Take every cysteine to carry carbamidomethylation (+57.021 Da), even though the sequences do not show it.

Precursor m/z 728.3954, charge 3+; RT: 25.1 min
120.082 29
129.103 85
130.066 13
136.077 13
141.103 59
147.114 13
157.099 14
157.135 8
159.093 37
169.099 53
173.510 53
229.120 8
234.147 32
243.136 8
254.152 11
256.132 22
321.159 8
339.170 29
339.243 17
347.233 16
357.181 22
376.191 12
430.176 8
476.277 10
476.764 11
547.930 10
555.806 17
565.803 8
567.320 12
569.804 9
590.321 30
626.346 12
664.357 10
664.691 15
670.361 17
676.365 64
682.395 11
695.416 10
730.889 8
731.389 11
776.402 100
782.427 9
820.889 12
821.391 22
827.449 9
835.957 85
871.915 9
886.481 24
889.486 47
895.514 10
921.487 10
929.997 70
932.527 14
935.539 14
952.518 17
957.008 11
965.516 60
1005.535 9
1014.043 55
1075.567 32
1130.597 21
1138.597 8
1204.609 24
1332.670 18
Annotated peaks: 147.114 y1 +K, 234.147 y2 +S, 347.233 y3 +L, 476.277 y4 +E, 590.321 y5 +N, 776.402 y6 +W, 889.486 y7 +L, 1075.567 y8 +W, 1204.609 y9 +E, 1332.670 y10 +Q, 730.889 y11 2+ +K, 835.957 y13 2+ +PL, 886.481 y14 2+ +T, 929.997 y15 2+ +S, 965.516 y16 2+ +A, 1014.043 y17 2+ +P, 676.365 y17 3+, 157.099 b2 +GV, 254.152 b3 +P, 827.449 y13-NH3 2+, 921.487 y15-NH3 2+, 957.008 y16-NH3 2+, 1005.535 y17-NH3 2+, 129.103 a2, 141.103 internal PA-CO, 169.099 internal PA, 243.136 internal EL, 256.132 internal PAS, 339.170 internal NEL-H2O, 339.243 internal PLK, 357.181 internal NEL, 430.176 internal WNE, 567.320 internal PASTPL, 782.427 internal PLKQEW, 159.093 imm(W), 731.389 y11 2+ iso1
Top hit: GVPASTPLKQEWLWNELSK (0.99)
Modified residues: none
Precursor mass error: +10.1 ppm
Explained intensity: 74%
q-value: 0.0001
Organism: Saccharomyces cerevisiae
Residues the ladder does not order: G1-V2, P7-L8

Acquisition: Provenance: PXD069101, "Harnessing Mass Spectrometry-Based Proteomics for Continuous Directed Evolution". Biological source: Saccharomyces cerevisiae. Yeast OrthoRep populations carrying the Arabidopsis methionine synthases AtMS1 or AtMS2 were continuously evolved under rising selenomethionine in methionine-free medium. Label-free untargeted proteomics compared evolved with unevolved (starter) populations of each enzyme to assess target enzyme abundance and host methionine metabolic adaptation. The enzyme used for digestion was trypsin. Fragmentation used: HCD.